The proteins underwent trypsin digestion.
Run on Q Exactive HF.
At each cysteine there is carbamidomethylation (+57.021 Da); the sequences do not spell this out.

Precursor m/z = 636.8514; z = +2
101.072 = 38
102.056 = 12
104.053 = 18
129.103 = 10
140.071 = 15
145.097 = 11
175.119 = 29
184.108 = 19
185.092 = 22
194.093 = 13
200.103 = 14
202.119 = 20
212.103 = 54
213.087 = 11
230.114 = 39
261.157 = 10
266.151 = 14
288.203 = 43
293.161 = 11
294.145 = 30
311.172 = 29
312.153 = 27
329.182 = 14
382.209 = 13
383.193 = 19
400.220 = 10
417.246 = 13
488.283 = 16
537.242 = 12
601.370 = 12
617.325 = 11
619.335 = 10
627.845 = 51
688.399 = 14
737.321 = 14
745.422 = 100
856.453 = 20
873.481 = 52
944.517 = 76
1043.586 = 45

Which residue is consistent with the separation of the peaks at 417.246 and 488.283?
That is a gap of 71.037, so it matches alanine (A) (residue mass 71.037).

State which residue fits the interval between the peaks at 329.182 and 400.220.
The interval measures 71.038 and matches alanine (A), residue mass 71.037.

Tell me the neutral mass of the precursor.
Using (m/z − 1.00728) × 2, the mass is 1271.688 Da.

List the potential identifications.
1) QTVAQGSLAELR (confidence 0.99)

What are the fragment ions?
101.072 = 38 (a1)
102.056 = 12 (imm E)
104.053 = 18 (unassigned)
129.103 = 10 (unassigned)
140.071 = 15 (unassigned)
145.097 = 11 (unassigned)
175.119 = 29 (y1)
184.108 = 19 (unassigned)
185.092 = 22 (unassigned)
194.093 = 13 (unassigned)
200.103 = 14 (internal-AQ)
202.119 = 20 (a2)
212.103 = 54 (b2-H2O)
213.087 = 11 (b2-NH3)
230.114 = 39 (b2)
261.157 = 10 (unassigned)
266.151 = 14 (unassigned)
288.203 = 43 (y2)
293.161 = 11 (unassigned)
294.145 = 30 (unassigned)
311.172 = 29 (b3-H2O)
312.153 = 27 (b3-NH3)
329.182 = 14 (b3)
382.209 = 13 (b4-H2O)
383.193 = 19 (b4-NH3)
400.220 = 10 (b4)
417.246 = 13 (y3)
488.283 = 16 (y4)
537.242 = 12 (unassigned)
601.370 = 12 (y5)
617.325 = 11 (unassigned)
619.335 = 10 (unassigned)
627.845 = 51 (precursor-H2O^2+)
688.399 = 14 (y6)
737.321 = 14 (unassigned)
745.422 = 100 (y7)
856.453 = 20 (b9)
873.481 = 52 (y8)
944.517 = 76 (y9)
1043.586 = 45 (y10)

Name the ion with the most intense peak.
Ion: y7. m/z: 745.422. Corresponds to the last 7 residues (GSLAELR), charge 1+.

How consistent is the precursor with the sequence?
m/z calculated: 636.8490. Resulting error: +3.8 ppm.

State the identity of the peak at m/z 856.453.
The ion at m/z 856.453 is b9, corresponding to the first 9 residues (QTVAQGSLA), charge 1+.